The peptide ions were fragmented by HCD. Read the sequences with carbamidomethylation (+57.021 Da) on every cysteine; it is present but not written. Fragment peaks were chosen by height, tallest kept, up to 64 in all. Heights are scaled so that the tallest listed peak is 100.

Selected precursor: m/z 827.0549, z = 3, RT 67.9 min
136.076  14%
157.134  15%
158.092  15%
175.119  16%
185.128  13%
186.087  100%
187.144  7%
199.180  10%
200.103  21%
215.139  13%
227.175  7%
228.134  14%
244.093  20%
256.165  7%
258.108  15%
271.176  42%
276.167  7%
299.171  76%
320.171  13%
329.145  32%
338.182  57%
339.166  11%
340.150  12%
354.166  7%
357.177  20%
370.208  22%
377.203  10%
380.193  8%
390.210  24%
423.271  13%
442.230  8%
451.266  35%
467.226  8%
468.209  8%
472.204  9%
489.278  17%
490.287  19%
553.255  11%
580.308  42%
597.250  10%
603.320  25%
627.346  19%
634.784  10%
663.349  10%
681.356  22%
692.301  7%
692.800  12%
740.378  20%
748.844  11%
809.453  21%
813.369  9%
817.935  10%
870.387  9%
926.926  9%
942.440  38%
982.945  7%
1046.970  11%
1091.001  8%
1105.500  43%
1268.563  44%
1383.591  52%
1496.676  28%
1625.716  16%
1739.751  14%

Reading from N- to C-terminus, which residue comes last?
That is arginine (R).

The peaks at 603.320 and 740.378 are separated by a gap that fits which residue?
The residue mass of histidine (H) is 137.059, which matches the gap of 137.058.

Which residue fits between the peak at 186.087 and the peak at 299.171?
The separation is 113.084, consistent with leucine or isoleucine (L/I) at residue mass 113.084.

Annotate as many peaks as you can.
  136.076 immonium Y
  157.134 internal AI-CO
  158.092 a_2
  175.119 y_1
  185.128 internal AI
  186.087 b_2
  200.103 internal AQ
  228.134 internal LN
  244.093 internal NE
  256.165 internal AIA
  258.108 internal QE
  271.176 a_3
  276.167 y_2
  299.171 b_3
  329.145 internal AQE
  339.166 internal ELN-H2O
  357.177 internal ELN
  370.208 b_4
  390.210 y_3
  442.230 internal IAQE
  472.204 internal NELD
  489.278 y_4
  553.255 y_9++
  603.320 y_5
  634.784 y_10++
  692.301 y_11++
  692.800 y_11++ 13C
  740.378 y_6
  748.844 y_12++
  813.369 y_13++
  870.387 y_14++
  926.926 y_15++
  942.440 y_8
  1046.970 y_17-NH3++
  1091.001 y_18++
  1105.500 y_9
  1268.563 y_10
  1383.591 y_11
  1496.676 y_12
  1625.716 y_13

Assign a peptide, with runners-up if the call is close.
(carb)-AAIAQELNELDYYDSHNVNTR
Match confidence: 99%
Competing matches: none

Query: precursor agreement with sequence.
theoretical_mz=827.0543; error=+0.7 ppm.